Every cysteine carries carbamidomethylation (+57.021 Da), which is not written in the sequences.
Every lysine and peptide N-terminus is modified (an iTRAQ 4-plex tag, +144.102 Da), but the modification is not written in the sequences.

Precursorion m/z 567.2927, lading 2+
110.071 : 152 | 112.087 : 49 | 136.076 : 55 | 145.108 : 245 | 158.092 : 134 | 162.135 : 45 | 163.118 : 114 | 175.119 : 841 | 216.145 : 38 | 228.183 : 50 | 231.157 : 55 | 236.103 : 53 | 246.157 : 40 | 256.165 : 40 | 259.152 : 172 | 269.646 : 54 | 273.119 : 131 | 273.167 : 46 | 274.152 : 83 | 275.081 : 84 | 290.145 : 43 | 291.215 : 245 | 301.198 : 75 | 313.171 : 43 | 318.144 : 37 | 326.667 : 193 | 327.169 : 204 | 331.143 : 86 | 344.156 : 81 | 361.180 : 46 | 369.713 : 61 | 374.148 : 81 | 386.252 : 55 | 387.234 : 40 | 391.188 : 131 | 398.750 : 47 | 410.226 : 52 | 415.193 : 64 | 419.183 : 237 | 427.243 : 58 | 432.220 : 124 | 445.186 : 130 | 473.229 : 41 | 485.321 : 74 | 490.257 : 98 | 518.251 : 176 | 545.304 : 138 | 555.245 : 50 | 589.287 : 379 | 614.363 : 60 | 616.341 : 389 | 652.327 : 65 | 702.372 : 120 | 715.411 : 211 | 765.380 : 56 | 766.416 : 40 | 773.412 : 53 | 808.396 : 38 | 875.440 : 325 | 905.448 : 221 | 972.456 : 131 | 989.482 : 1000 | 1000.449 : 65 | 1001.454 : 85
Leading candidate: NCVAIAADR, probability 0.90
PTMs: only the fixed ones
Formula: C43[13C]3H80N15[15N]O15S
Calculated mass: 1132.5781 Da
Precursor error: -6.4 ppm
Explained intensity: 52%
Bonds covered: 8 of 8
Measured neutral mass: 1132.571 Da
Order not fixed by the main ion series: none
Peaks accounted for:
y1 175.119
y6 616.341
b4 589.287
y8 875.440
cleaved tag 145.108
b2 419.183
y7 715.411
b3 518.251
b1 259.152
y5 545.304
y1-NH3 158.092
y2-NH3 273.119
a2 391.188
y4 432.220
b5 702.372
a3 490.257
internal CVA 331.143
y3-NH3 344.156
y4-NH3 415.193
a1 231.157
b6 773.412
imm(R-NH3) 112.087
y3 361.180
y2 290.145
internal AIA 256.165

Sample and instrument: Origin (species): Mus musculus. Experimental condition: material: sperm; itraq mix: Cmtm4 knockout and wild type. Protein cleavage by trypsin. Instrument of acquisition: Q Exactive.